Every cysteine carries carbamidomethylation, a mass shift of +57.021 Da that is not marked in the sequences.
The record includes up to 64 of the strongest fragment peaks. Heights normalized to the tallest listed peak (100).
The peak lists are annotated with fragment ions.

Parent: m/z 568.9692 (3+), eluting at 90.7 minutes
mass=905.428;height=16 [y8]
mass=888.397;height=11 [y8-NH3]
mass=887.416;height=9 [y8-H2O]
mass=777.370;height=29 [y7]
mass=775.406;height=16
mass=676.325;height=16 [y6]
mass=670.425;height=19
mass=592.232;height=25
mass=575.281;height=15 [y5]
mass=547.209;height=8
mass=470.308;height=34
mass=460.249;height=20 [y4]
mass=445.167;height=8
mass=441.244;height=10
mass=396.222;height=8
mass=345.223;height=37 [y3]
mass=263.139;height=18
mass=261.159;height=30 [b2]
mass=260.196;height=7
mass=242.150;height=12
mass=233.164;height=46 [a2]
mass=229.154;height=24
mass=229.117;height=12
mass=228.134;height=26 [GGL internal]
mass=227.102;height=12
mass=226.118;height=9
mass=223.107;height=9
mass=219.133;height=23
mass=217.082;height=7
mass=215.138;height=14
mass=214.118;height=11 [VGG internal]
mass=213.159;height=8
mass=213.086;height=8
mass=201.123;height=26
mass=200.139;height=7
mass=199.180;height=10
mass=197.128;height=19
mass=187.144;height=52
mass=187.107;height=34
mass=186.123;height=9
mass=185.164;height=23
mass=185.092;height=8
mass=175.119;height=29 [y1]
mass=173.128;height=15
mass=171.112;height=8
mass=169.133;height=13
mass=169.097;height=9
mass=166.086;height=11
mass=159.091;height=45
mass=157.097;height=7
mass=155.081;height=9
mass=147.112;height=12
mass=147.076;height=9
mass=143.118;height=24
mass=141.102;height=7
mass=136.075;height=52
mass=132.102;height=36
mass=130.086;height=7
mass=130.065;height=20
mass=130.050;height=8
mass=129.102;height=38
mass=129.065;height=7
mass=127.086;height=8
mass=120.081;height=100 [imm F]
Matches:
1. LFVGGLNVQTTDDGLR (confidence 99%)
Modifications: none | Molecular formula: C74H121N21O25 | Calculated mass: 1703.8842 Da | Mass error: +0.9 ppm | Intensity explained: 32% | Bonds covered: 8 of 15 | Residues whose order the peaks leave open: L1-F2, V3-V8, G14-L15

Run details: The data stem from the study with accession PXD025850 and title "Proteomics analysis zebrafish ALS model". The sample originates from Danio rerio. Conditions of this sample: material: whole larvae; time: 6 days post fertilization. Protein cleavage by trypsin. Recorded on Q Exactive.